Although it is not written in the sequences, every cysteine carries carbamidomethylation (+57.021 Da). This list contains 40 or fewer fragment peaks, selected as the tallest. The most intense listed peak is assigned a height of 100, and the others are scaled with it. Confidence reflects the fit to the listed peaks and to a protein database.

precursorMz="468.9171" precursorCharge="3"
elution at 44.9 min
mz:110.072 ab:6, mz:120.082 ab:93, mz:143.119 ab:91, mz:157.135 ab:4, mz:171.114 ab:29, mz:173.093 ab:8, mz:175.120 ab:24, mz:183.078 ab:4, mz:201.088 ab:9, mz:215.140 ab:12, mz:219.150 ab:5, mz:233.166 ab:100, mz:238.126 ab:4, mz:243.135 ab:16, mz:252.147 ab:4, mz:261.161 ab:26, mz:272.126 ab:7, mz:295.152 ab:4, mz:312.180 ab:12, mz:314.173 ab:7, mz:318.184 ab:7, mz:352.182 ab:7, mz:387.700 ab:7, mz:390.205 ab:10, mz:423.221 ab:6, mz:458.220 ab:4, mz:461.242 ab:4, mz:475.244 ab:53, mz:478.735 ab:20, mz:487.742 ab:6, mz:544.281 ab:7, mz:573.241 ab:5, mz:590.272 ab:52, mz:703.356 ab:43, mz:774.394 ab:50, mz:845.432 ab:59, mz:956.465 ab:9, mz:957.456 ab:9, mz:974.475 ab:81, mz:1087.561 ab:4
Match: AVFIEAALDYHR (near certain, 99%)
Mods: none
Elemental formula: C65H97N17O18
Mass error: +6.9 ppm
Explained intensity: 99%
Protein match: Endophilin-A3 (SH3GL3, Q99963)
Protein positions: 216-227
Protein's organism: Homo sapiens
Assigned peaks: FI-CO internal = 233.17, imm F = 120.08, a2 = 143.12, y8 = 974.48, y7 = 845.43, y3 = 475.24, y4 = 590.27, y6 = 774.39, y5 = 703.36, b2 = 171.11, FI internal = 261.16, y1 = 175.12, y8-H2O++ = 478.74, IE internal = 243.14, IE-CO internal = 215.14, y2 = 312.18, FIE internal = 390.21, y8-H2O = 956.47, EA internal = 201.09, y8-NH3 = 957.46, EA-CO internal = 173.09, y6++ = 387.70, b3 = 318.18, EAA internal = 272.13, IEA internal = 314.17, y9++ = 544.28, y5++ = 352.18, y7++ = 423.22, y8++ = 487.74, imm H = 110.07, y4-NH3 = 573.24, y2-NH3 = 295.15, FIEA internal = 461.24, y9 = 1087.56, y3++ = 238.13, y3-NH3 = 458.22, EA-H2O internal = 183.08

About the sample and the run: organism=Homo sapiens. Peptide fragmentation: HCD.